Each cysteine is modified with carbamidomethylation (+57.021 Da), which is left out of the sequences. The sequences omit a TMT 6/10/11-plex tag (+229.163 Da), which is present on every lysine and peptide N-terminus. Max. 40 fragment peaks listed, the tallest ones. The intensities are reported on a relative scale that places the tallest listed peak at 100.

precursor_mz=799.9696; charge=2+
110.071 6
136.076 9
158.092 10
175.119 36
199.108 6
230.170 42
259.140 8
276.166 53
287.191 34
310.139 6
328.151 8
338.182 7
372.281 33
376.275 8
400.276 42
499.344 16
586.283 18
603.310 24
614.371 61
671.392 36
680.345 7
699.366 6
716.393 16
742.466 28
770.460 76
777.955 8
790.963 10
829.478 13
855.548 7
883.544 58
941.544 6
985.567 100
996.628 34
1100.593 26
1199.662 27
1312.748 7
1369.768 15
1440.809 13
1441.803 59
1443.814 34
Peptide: GIVN(+0.98)GVILPTETR
Confidence in the match: 99%
Also possible: none close
Modified residues: deamidation on N4; Molecular formula: C68[13C]4H124N17[15N]O22; Theoretical neutral mass: 1597.9242 Da; Share of listed intensity explained: 83%; Cleavages seen: 10 of 12; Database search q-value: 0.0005; Protein match: Autophagy-related protein 2 homolog B (ATG2B, Q96BY7); Taxon: Homo sapiens; Residues the ladder does not order: P9-E11
Peak labels:
985.567: y9
770.460: b6
614.371: b4
883.544: b7
276.166: y2
400.276: b2
230.170: whole tag
671.392: b5
175.119: y1
287.191: b1
996.628: b8
372.281: a2
742.466: a6
1199.662: y11
1100.593: y10
603.310: y5
586.283: y5-NH3
499.344: b3
716.393: y6
829.478: y7
790.963: prec-H2O^2
158.092: y1-NH3
259.140: y2-NH3
328.151: internal PTE
1312.748: y12
855.548: a7
199.108: internal PT
310.139: internal PTE-H2O
699.366: y6-NH3

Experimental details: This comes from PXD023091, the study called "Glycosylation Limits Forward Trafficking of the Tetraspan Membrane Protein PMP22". The specimen is from Homo sapiens. Conditions of this sample: strain: HEK293; material: cell lysate; treatment: anti-myc co-immunoprecipitation (PMP22 bait); extract: anti-myc immunoprecipitate; method: TMT 6-plex, MudPIT LC-MS/MS. The digesting enzyme was trypsin. Peptides were fragmented with HCD.